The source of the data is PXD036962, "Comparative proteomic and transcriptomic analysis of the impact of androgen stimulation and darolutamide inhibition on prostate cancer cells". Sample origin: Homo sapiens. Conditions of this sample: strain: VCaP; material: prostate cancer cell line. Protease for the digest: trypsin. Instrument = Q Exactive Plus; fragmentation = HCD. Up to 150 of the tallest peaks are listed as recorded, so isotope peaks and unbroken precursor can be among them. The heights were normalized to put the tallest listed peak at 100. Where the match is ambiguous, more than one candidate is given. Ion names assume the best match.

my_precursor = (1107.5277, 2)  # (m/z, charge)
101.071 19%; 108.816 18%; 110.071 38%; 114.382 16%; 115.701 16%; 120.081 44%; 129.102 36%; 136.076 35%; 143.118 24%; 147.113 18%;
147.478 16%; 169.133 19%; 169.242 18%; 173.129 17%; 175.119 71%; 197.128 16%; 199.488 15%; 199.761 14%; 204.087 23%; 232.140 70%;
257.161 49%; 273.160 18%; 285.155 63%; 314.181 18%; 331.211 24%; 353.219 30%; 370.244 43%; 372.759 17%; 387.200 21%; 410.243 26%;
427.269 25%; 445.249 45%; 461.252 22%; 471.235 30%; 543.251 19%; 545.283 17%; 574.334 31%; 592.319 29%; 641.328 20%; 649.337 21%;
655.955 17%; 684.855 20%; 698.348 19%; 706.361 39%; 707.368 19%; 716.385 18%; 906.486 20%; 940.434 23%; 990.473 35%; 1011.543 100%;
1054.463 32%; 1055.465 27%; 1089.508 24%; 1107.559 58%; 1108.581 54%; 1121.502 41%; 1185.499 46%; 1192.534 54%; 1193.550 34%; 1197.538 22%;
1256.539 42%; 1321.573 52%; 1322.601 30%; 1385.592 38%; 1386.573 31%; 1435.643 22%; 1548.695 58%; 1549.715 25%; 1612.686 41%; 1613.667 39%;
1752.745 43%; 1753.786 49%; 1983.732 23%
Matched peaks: 175.12 is y1, 232.14 is y2, 331.21 is y3, 445.25 is y5, 592.32 is y6, 649.34 is y7, 706.36 is y8, 940.43 is y10, 1054.46 is y11, 1185.50 is y12, 1256.54 is y13, 1385.59 is y14, 1612.69 is y17, 285.16 is b4, 716.39 is b9, 314.18 is y3-NH3, 990.47 is y11-CH4SO, 641.33 is b8-H2O, 698.35 is b9-H2O, 1011.54 is b12-H2O, 1548.70 is b17-NH3, 1752.75 is b19-NH3, 143.12 is a2, 257.16 is a4, 120.08 is imm(F), 707.37 is y8 13C, 1055.47 is y11 13C
Proposed sequence: IGGGIGFGGLEAMNSM(+15.99)GGFGGVGR (near certain)
PTMs: oxidation on M16
Calculated monoisotopic mass: 2213.0358 Da
Share of listed intensity explained: 46%
Cleavages seen: 15 of 23
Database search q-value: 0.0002
From protein: Myelin expression factor 2 (MYEF2, Q9P2K5)
Position in protein: 377-400